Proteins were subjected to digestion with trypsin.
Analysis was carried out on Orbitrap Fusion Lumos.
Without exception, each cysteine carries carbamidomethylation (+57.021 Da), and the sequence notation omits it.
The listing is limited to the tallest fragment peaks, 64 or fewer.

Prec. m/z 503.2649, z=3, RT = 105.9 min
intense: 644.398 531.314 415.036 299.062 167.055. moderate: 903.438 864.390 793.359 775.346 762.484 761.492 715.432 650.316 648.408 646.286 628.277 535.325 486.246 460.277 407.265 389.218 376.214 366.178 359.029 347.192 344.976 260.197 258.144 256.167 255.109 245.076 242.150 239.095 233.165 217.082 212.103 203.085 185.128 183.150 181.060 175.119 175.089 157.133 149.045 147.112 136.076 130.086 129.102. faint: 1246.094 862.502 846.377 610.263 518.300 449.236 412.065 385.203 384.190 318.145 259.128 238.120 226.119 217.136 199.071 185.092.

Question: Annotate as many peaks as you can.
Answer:
| m/z | ion |
|---|---|
| 129.102 | y(1)-H2O |
| 130.086 | y(1)-NH3 |
| 147.112 | y(1) |
| 212.103 | b(3) |
| 256.167 | int(ALA) |
| 258.144 | y(2)-H2O |
| 259.128 | y(2)-NH3 |
| 347.192 | y(3) |
| 366.178 | b(5)-H2O |
| 384.190 | b(5) |
| 460.277 | y(4) |
| 531.314 | y(5) |
| 628.277 | b(7)-H2O |
| 644.398 | y(6) |
| 646.286 | b(7) |
| 715.432 | y(7) |
| 775.346 | b(8)-H2O |
| 793.359 | b(8) |
| 846.377 | b(9)-H2O |
| 862.502 | y(8) |
| 864.390 | b(9) |

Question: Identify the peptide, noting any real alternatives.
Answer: GPGTAFDFALALAEK
P(correct): 0.99

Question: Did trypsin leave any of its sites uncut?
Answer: No site was missed.

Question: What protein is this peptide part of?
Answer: DJ-1/PfpI domain-containing protein (g.17238, A0A1B6F9S9, Cuerna arida), residues 193 to 207; number of other genes with the same peptide: 1.

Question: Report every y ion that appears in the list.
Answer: y1, y3, y4, y5, y6, y7 and y8.